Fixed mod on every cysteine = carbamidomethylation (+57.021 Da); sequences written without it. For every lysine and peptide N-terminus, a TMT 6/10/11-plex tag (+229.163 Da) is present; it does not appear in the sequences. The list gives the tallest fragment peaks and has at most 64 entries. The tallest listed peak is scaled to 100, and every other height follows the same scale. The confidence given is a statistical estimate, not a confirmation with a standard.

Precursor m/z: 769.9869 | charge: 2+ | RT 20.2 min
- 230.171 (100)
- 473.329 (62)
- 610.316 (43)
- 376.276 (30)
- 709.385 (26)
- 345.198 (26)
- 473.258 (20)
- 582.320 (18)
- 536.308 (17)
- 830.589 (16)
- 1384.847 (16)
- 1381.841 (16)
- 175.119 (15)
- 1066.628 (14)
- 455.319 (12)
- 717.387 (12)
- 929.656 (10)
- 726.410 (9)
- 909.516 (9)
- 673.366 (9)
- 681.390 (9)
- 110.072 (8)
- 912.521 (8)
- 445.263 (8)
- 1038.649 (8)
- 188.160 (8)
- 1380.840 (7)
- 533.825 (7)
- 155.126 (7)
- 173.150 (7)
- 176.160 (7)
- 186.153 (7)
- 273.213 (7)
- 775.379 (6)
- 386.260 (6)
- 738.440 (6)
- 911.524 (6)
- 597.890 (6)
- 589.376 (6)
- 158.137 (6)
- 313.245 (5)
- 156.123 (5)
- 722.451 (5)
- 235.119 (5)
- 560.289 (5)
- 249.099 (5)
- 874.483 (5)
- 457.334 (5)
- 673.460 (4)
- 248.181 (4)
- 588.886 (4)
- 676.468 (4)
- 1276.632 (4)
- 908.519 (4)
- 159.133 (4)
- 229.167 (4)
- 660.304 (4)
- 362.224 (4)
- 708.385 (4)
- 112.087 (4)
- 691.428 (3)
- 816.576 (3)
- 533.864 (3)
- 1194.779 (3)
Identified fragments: 376.276 = y(1), 473.329 = y(2), 830.589 = y(3), 929.656 = y(4), 533.864 = y(5)(2+), 1194.779 = y(6), 597.890 = y(6)(2+), 345.198 = b(1), 473.258 = b(2), 610.316 = b(3), 709.385 = b(4), 533.825 = b(5)(2+), 455.319 = y(2)-18, 589.376 = y(6)-17(2+), 445.263 = a(2), 582.320 = a(3), 681.390 = a(4), 457.334 = internal-VK, 722.451 = internal-QHVK, 110.072 = H immonium, 230.171 = intact tag
Likeliest peptide: DQHVKPK, probability 0.99
Modified residues: only the fixed ones; Elemental formula: C61[13C]12H122N15[15N]3O17; Monoisotopic mass: 1537.9549 Da; Precursor mass error: +2.8 ppm; Backbone bonds with an ion: 6 of 6; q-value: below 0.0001

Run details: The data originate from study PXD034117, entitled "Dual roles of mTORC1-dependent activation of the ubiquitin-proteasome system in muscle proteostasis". The sample was prepared from Mus musculus. Experimental condition: material: skeletal muscle. Cleavage enzyme: trypsin. Measured on Q Exactive HF.